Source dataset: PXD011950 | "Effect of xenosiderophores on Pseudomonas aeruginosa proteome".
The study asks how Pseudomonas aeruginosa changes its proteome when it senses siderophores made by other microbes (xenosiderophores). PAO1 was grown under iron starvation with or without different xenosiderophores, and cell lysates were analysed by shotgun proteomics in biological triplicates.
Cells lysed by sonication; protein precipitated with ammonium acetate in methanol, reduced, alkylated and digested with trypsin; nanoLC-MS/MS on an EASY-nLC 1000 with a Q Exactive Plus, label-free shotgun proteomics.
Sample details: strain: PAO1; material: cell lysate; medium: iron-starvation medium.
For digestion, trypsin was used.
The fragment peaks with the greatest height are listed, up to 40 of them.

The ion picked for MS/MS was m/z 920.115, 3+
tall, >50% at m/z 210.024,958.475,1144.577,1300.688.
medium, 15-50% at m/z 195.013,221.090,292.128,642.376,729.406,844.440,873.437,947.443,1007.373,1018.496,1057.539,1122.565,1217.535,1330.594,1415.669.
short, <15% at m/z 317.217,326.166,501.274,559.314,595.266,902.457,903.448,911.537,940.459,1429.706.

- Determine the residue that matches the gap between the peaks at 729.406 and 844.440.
  Difference 115.034, in line with aspartate (D) (residue mass 115.027).

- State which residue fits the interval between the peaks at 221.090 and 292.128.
  Delta = 71.038; match: alanine (A) (residue mass 71.037).

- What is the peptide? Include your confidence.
  #1 YGAADGN(+0.98)GHYPLLQGVSVNDSPLDGIK (0.85)

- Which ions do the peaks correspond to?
  1144.58 is y11 | 958.48 is y9 | 1057.54 is y10 | 221.09 is b2 | 1330.59 is b13 | 729.41 is y7 | 642.38 is y6 | 1007.37 is b10 | 292.13 is b3 | 844.44 is y8 | 940.46 is y9-H2O | 317.22 is y3 | 326.17 is internal PLD

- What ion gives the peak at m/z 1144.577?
  What appears at m/z 1144.577 is y11, namely the last 11 residues (SVNDSPLDGIK), charge 1+.

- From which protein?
  Ferric aerobactin receptor (PA4675, Q9HVC0), residues 521 to 547.

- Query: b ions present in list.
  b2, b3, b10 and b13.

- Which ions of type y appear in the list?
  y3, y6, y7, y8, y9, y10 and y11.